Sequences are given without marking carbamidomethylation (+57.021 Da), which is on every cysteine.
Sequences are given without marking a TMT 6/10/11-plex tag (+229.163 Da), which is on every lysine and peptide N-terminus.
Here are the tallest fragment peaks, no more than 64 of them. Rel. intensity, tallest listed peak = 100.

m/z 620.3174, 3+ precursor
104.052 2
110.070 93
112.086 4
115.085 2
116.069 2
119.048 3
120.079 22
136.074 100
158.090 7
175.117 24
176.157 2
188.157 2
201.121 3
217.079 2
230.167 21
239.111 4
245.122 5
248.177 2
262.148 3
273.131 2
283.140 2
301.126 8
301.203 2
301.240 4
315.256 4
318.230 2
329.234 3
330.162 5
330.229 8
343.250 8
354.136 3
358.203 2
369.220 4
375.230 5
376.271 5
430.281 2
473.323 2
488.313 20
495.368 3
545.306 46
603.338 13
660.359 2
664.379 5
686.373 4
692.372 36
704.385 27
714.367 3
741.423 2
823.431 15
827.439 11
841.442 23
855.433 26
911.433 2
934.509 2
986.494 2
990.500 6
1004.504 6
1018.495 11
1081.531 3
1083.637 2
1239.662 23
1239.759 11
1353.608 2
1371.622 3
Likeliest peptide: LSDFYYHTDILSR [very strong]
Modified residues: only the fixed ones
Molecular formula: C83[13C]4H128N19[15N]O25
Monoisotopic mass: 1857.9464 Da
Precursor error: -8.6 ppm
Share of listed intensity explained: 85%
Backbone bonds with an ion: 12 of 12
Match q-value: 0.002
Species: Nematostella vectensis
Precursor neutral mass: 1857.930 Da
Residues whose order the peaks leave open: none
Fragment ions:
110.070  imm(H)
112.086  imm(R-NH3)
120.079  imm(F)
136.074  imm(Y)
158.090  y1-NH3
175.117  y1
201.121  internal-LS
217.079  internal-TD
230.167  whole tag
239.111  internal-HT
245.122  y2-NH3
262.148  y2
273.131  internal-YH-CO
301.126  internal-YH
315.256  a1
330.162  internal-TDI
343.250  b1
354.136  internal-HTD
358.203  y3-NH3
375.230  y3
430.281  b2
488.313  y4
545.306  b3
603.338  y5
664.379  a4
686.373  y6-H2O
692.372  b4
704.385  y6
823.431  y7-H2O
827.439  a5
841.442  y7
855.433  b5
986.494  y8-H2O
990.500  a6
1004.504  y8
1018.495  b6
1353.608  b9-H2O
1371.622  b9

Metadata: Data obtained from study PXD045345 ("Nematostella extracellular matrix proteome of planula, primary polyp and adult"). Species of origin: Nematostella vectensis. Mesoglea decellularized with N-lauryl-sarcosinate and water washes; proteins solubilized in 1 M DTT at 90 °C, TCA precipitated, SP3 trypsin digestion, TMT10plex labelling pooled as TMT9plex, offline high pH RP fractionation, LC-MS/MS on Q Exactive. Sample details: material: decellularized mesoglea (extracellular matrix). Proteolysis: trypsin. Source instrument: Q Exactive.